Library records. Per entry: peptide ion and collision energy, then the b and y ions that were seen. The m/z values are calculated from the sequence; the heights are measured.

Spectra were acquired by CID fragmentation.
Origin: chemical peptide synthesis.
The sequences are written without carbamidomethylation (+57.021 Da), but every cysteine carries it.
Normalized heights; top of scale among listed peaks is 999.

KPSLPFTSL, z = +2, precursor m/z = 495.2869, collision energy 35
219.134 [522](y2) 226.155 [109](b2) 262.166 [1](b5 2+) 313.187 [19](b3) 320.182 [147](y3) 386.224 [66](b7 2+) 426.271 [999](b4) 429.740 [282](b8 2+)
467.250 [162](y4) 523.324 [37](b5) 564.303 [933](y5) 670.392 [353](b6) 677.387 [58](y6) 764.419 [36](y7) 771.440 [892](b7) 858.472 [444](b8)

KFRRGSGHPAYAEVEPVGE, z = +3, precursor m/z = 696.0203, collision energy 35
205.082 [13](y2) 304.150 [8](y3) 323.201 [1](b5 2+) 395.228 [2](b7 2+) 401.203 [147](y4) 432.272 [1](b3) 463.757 [56](b8 2+) 512.283 [7](b9 2+)
530.246 [17](y5) 547.802 [37](b10 2+) 588.373 [1](b4) 629.314 [40](y6) 629.334 [40](b11 2+) 649.307 [1](y12 2+) 664.852 [40](b12 2+) 677.817 [4](y13 2+)
721.333 [2](y14 2+) 729.373 [88](b13 2+) 732.426 [1](b6) 758.357 [5](y7) 778.908 [150](b14 2+) 789.448 [2](b7) 827.895 [2](y16 2+) 829.394 [12](y8)
843.429 [999](b15 2+) 891.955 [12](b16 2+) 926.507 [1](b8) 941.490 [439](b17 2+) 970.000 [135](b18 2+) 979.479 [5](y18 2+) 992.457 [8](y9) 1063.494 [1](y10)
1094.597 [1](b10) 1160.547 [12](y11) 1297.606 [1](y12) 1498.681 [1](y15)

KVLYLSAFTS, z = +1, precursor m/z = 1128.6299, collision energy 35
341.255 [5](b3) 354.166 [2](y3) 425.203 [1](y4) 504.318 [39](b4) 512.235 [8](y5) 617.402 [185](b5) 625.319 [10](y6) 704.434 [102](b6)
775.471 [400](b7) 788.383 [32](y7) 901.467 [22](y8) 922.540 [999](b8) 1000.535 [5](y9) 1023.587 [901](b9)

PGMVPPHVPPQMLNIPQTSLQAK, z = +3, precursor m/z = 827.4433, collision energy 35
286.122 [31](b3) 324.190 [1](y6 2+) 346.208 [5](y3) 385.190 [62](b4) 388.219 [3](y7 2+) 408.215 [5](b8 2+) 436.745 [122](y8 2+) 456.742 [4](b9 2+)
459.293 [12](y4) 482.243 [9](b5) 493.287 [16](y9 2+) 505.268 [1](b10 2+) 546.325 [15](y5) 550.309 [6](y10 2+) 569.297 [25](b11 2+) 579.296 [6](b6)
606.851 [10](y11 2+) 634.818 [66](b12 2+) 647.372 [42](y6) 672.371 [6](y12 2+) 691.360 [108](b13 2+) 716.355 [27](b7) 736.401 [15](y13 2+) 748.381 [339](b14 2+)
775.431 [34](y7) 784.927 [32](y14 2+) 804.923 [999](b15 2+) 815.423 [192](b8) 833.453 [11](y15 2+) 853.449 [11](b16 2+) 872.484 [934](y8) 882.987 [28](y16 2+)
912.476 [14](b9) 917.479 [22](b17 2+) 951.517 [42](y17 2+) 968.003 [26](b18 2+) 985.568 [58](y9) 1000.043 [13](y18 2+) 1009.529 [8](b10) 1011.519 [16](b19 2+)
1048.570 [390](y19 2+) 1068.061 [9](b20 2+) 1099.611 [121](y10) 1132.090 [41](b21 2+) 1137.587 [18](b11) 1163.624 [23](y21 2+) 1167.609 [35](b22 2+) 1192.135 [13](y22 2+)
1212.695 [29](y11) 1268.628 [10](b12) 1343.735 [11](y12) 1381.712 [14](b13) 1471.794 [1](y13) 1495.755 [9](b14) 1568.846 [1](y14) 1608.839 [36](b15)
1665.899 [4](y15) 1764.968 [1](y16)

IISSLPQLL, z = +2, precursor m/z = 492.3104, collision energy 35
227.175 [52](b2) 245.186 [96](y2) 314.207 [6](b3) 373.245 [85](y3) 401.239 [74](b4) 470.297 [999](y4) 514.324 [510](b5) 583.381 [33](y5)
611.376 [17](b6) 670.413 [10](y6) 739.435 [270](b7) 757.445 [59](y7) 852.519 [196](b8) 870.529 [20](y8)

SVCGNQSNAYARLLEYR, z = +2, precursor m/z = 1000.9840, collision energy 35
338.182 [880](y2) 347.138 [17](b3) 404.160 [10](b4) 467.225 [149](y3) 518.203 [27](b5) 542.301 [17](y8 2+) 577.819 [20](y9 2+) 580.309 [138](y4)
634.841 [15](y10 2+) 646.261 [33](b6) 678.357 [93](y11 2+) 693.393 [379](y5) 711.333 [5](b13 2+) 742.386 [123](y12 2+) 799.408 [126](y13 2+) 827.918 [129](y14 2+)
832.396 [211](b15 2+) 847.336 [31](b8) 849.494 [26](y6) 907.934 [199](y15 2+) 918.373 [32](b9) 920.531 [58](y7) 957.468 [142](y16 2+) 1081.437 [10](b10)
1083.595 [36](y8) 1152.474 [15](b11) 1154.632 [71](y9) 1268.675 [34](y10) 1308.575 [168](b12) 1355.707 [24](y11) 1421.659 [63](b13) 1483.765 [12](y12)
1534.743 [129](b14) 1597.808 [6](y13) 1663.786 [999](b15) 1826.849 [209](b16)